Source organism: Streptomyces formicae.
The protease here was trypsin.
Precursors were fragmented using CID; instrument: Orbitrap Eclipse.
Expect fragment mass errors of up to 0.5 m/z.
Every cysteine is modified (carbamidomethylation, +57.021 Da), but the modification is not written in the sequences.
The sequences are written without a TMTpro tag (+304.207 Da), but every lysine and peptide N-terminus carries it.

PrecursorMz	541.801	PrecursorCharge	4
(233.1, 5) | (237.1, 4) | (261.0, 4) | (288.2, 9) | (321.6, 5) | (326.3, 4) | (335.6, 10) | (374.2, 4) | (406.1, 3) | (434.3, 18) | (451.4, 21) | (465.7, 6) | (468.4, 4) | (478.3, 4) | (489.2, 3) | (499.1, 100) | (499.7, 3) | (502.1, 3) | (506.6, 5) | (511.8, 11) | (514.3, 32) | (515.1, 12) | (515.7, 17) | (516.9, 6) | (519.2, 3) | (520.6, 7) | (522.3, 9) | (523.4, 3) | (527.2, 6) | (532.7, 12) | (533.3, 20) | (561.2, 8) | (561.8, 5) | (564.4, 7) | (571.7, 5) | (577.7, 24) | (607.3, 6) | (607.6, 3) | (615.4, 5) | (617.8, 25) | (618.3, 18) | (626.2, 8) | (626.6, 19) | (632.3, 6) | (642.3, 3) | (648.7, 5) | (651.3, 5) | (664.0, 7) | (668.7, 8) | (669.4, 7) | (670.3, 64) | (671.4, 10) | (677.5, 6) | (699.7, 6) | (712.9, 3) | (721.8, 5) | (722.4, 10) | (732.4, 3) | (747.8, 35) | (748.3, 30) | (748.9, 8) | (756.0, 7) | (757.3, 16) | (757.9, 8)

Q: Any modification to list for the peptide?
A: No.

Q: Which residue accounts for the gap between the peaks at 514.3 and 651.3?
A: A gap of 137.0 fits histidine (H), residue mass 137.1.

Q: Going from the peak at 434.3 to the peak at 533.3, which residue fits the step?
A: That is a gap of 99.0, so it matches valine (V) (residue mass 99.1).

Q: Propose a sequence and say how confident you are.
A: EVHPYLVATQAHPELR
Confidence: firm
Alternative assignments: -

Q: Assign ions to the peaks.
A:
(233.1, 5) n/a | (237.1, 4) n/a | (261.0, 4) n/a | (288.2, 9) y_2 | (321.6, 5) n/a | (326.3, 4) n/a | (335.6, 10) b_3^2 or y_9-H2O^3 | (374.2, 4) n/a | (406.1, 3) n/a | (434.3, 18) b_1 | (451.4, 21) n/a | (465.7, 6) n/a | (468.4, 4) n/a | (478.3, 4) n/a | (489.2, 3) n/a | (499.1, 100) y_13^3 | (499.7, 3) n/a | (502.1, 3) n/a | (506.6, 5) n/a | (511.8, 11) y_9^2 | (514.3, 32) y_4 | (515.1, 12) y_4 M+1 | (515.7, 17) n/a | (516.9, 6) n/a | (519.2, 3) n/a | (520.6, 7) n/a | (522.3, 9) b_6^2 | (523.4, 3) n/a | (527.2, 6) n/a | (532.7, 12) n/a | (533.3, 20) b_2 | (561.2, 8) y_10^2 | (561.8, 5) n/a | (564.4, 7) n/a | (571.7, 5) n/a | (577.7, 24) n/a | (607.3, 6) n/a | (607.6, 3) n/a | (615.4, 5) n/a | (617.8, 25) y_11^2 | (618.3, 18) n/a | (626.2, 8) n/a | (626.6, 19) b_14^3 | (632.3, 6) n/a | (642.3, 3) n/a | (648.7, 5) n/a | (651.3, 5) y_5 | (664.0, 7) n/a | (668.7, 8) n/a | (669.4, 7) n/a | (670.3, 64) b_3 | (671.4, 10) b_3 M+1 | (677.5, 6) n/a | (699.7, 6) n/a | (712.9, 3) n/a | (721.8, 5) n/a | (722.4, 10) y_6 | (732.4, 3) n/a | (747.8, 35) y_13^2 | (748.3, 30) n/a | (748.9, 8) n/a | (756.0, 7) n/a | (757.3, 16) b_11^2 | (757.9, 8) n/a

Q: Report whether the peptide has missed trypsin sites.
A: None.